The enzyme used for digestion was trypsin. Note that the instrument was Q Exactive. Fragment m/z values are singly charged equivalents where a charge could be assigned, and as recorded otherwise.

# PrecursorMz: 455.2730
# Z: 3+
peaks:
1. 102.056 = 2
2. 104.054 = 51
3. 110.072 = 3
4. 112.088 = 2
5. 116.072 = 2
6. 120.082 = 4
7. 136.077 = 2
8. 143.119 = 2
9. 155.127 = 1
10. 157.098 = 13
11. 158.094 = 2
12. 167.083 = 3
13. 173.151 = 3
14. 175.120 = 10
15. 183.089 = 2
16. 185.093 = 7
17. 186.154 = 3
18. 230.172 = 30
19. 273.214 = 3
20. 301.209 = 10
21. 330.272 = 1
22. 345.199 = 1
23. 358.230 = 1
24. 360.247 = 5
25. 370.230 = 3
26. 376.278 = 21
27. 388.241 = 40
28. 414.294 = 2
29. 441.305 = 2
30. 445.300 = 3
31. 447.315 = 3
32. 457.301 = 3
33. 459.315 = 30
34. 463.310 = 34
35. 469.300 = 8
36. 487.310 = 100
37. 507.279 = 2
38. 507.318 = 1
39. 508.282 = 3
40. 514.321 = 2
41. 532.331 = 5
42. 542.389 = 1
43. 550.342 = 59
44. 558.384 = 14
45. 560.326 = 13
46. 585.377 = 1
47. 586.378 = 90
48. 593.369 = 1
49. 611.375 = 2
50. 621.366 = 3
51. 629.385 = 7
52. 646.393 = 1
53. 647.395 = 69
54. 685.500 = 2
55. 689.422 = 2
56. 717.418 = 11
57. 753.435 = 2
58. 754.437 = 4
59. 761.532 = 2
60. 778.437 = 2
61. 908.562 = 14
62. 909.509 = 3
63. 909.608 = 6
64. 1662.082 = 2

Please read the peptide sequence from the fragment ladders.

The uncharged mass of the precursor at m/z 455.2730 (3+) is 1362.797 Da.

The y-ion series, read from the C-terminus, with a start of 19.018 (water plus a proton):
y1 376.278: +357.260 = K(+229.16)
y2 463.310: +87.032 = S
y3 550.342: +87.032 = S
y4 647.395: +97.053 = P
y5 778.437: +131.042 = M
Beyond the last y ion, up to the whole peptide (MH+): 585.37 = an open gap

b ladder from the N-terminus, baseline proton = 1.007:
b1 301.209: +300.202 = A with the terminal +229.16
b2 388.241: +87.032 = S
b3 487.310: +99.069 = V
b4 586.378: +99.068 = V
b5 717.418: +131.040 = M

Match: [+229.1629]-ASVVMPSSK[+229.1629], calculated mass 1362.795 Da.

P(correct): 99%
Ions assigned:
487.310,b3
586.378,b4
647.395,y4
550.342,y3
104.054,imm. M
388.241,b2
463.310,y2
230.172,whole tag
459.315,a3
376.278,y1
558.384,a4
157.098,PS-CO internal
717.418,b5
301.209,b1
469.300,b3-H2O
185.093,PS internal
629.385,y4-H2O
532.331,y3-H2O
360.247,a2
273.214,a1
370.230,b2-H2O
445.300,y2-H2O
167.083,PS-H2O internal
778.437,y5
689.422,a5